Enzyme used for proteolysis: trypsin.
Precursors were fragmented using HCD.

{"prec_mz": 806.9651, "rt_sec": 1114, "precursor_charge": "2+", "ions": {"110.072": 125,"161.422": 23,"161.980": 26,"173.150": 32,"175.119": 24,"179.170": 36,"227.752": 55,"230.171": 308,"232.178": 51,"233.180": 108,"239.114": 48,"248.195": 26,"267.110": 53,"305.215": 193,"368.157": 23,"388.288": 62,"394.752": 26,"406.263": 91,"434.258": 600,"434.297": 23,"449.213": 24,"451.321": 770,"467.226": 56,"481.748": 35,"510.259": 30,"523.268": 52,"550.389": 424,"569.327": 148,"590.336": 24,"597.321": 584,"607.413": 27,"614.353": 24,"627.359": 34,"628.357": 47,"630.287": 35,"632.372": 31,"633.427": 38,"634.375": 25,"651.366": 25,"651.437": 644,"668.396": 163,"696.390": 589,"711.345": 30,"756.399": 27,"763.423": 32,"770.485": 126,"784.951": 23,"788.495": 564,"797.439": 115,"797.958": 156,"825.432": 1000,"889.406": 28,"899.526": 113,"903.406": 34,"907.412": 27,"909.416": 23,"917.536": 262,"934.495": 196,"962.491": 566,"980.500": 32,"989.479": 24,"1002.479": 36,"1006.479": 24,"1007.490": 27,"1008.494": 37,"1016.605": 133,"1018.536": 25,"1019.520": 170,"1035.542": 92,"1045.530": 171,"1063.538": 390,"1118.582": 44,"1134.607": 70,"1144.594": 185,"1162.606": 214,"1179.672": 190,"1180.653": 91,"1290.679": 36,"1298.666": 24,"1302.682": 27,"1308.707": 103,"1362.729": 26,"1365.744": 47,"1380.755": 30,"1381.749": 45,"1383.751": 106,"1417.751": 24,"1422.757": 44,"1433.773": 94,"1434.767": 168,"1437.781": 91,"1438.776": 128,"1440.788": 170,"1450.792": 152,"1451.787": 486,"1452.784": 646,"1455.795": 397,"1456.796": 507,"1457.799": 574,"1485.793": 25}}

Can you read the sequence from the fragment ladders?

Precursor record: m/z 806.9651 | charge 2+ | neutral mass 1611.916 Da.

y series, C-terminal end first, starting from the mass of water plus a proton (19.018):
y1 451.321: +432.303 = K(+304.21)
y2 550.389: +99.068 = V
y3 651.437: +101.048 = T
y4 788.495: +137.058 = H
y5 917.536: +129.041 = E
y6 1016.605: +99.069 = V
y7 1179.672: +163.067 = Y
Gap from the last y ion to MH+: 433.25 = E with the terminal +304.21

For the b series, read from the N-terminus and start from a proton (1.007):
b1 434.258: +433.251 = E with the terminal +304.21
b2 597.321: +163.063 = Y
b3 696.390: +99.069 = V
b4 825.432: +129.042 = E
b5 962.491: +137.059 = H
b6 1063.538: +101.047 = T
b7 1162.606: +99.068 = V
How far from the last b ion to MH+ minus water? 432.31 = K(+304.21)

Sequence matched: [TMTpro]-EYVEHTVK[TMTpro] (theoretical mass 1611.912 Da).

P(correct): 99%
Peak identities: 110.072 imm. H | 239.114 internal HT | 267.110 internal EH | 305.215 whole tag | 368.157 internal EHT | 394.752 y4++ | 406.263 a1+ | 434.258 b1+ | 434.297 y1-NH3+ | 451.321 y1+ | 467.226 internal VEHT | 481.748 b5++ | 523.268 b6-H2O++ | 550.389 y2+ | 569.327 a2+ | 590.336 y7++ | 597.321 b2+ | 633.427 y3-H2O+ | 651.437 y3+ | 668.396 a3+ | 696.390 b3+ | 770.485 y4-H2O+ | 788.495 y4+ | 797.439 a4+ | 797.958 prec-H2O++ | 825.432 b4+ | 899.526 y5-H2O+ | 917.536 y5+ | 934.495 a5+ | 962.491 b5+ | 1016.605 y6+ | 1035.542 a6+ | 1045.530 b6-H2O+ | 1063.538 b6+ | 1134.607 a7+ | 1144.594 b7-H2O+ | 1162.606 b7+ | 1179.672 y7+